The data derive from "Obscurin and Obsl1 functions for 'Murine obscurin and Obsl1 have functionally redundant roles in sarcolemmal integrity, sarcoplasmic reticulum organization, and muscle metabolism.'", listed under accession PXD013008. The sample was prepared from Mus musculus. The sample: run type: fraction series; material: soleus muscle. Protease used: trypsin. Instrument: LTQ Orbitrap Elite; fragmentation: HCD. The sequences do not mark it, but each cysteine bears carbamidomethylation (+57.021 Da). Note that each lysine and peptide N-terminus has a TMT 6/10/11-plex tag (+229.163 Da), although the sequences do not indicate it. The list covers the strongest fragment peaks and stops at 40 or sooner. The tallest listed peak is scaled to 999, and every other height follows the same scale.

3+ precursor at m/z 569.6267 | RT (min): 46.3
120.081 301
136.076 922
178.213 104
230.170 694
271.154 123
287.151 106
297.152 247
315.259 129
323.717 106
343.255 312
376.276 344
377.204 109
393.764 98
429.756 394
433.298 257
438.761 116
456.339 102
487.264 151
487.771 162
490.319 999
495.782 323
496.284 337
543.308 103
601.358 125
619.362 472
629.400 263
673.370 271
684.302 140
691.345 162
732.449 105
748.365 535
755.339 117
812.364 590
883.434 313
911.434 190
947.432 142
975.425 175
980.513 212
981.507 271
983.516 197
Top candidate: M(ox)FCAGYLEGGK 99%
Precursor mass error: +0.5 ppm
Assigned peaks: 120.081: imm. F, 136.076: imm. Y, 230.170: whole tag, 376.276: y1, 377.204: b1, 433.298: y2, 490.319: y3, 496.284: a2, 619.362: y4, 684.302: b3, 691.345: b4-CH4SO, 732.449: y5, 748.365: b5-CH4SO, 755.339: b4, 812.364: b5, 911.434: b6-CH4SO, 947.432: a6, 975.425: b6